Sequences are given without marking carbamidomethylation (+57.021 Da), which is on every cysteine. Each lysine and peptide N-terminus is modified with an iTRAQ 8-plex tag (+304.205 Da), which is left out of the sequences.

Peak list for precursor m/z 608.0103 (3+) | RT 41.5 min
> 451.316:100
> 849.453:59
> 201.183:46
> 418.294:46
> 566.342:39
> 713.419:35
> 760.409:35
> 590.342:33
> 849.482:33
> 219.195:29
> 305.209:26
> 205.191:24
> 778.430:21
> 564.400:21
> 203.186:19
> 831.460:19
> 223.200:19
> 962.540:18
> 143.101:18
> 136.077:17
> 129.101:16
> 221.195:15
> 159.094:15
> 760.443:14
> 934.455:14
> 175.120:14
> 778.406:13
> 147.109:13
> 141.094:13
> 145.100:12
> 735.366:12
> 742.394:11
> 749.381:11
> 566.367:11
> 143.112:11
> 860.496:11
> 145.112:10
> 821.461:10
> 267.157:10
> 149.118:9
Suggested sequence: LGDTSAIFFDK
Conf.: confident
Chemical formula: C70[13C]14H132N18[15N]2O24
Intensity explained: 47%
Bond coverage: 8 of 10
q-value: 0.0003
Protein match: Ig-like domain-containing protein (HLA-DMA, A0ABI8AIG2)
Protein's organism: Felis catus
Residues whose order the peaks leave open: G2-D3, T4-S5
Peak labels: {"y1": 451.32, "y2": 566.34, "y3": 713.42, "b1": 418.29, "b3": 590.34, "b5": 778.43, "b6": 849.45, "b7": 962.54, "b5-18": 760.41, "a6": 821.46, "intact tag": 305.21}

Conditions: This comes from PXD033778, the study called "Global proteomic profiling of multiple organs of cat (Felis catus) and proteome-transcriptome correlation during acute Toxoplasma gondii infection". Sample species: Felis catus. Sample conditions: time: 7 days post-infection. Cleavage enzyme: trypsin. Measurements were performed with TripleTOF 5600 as the instrument.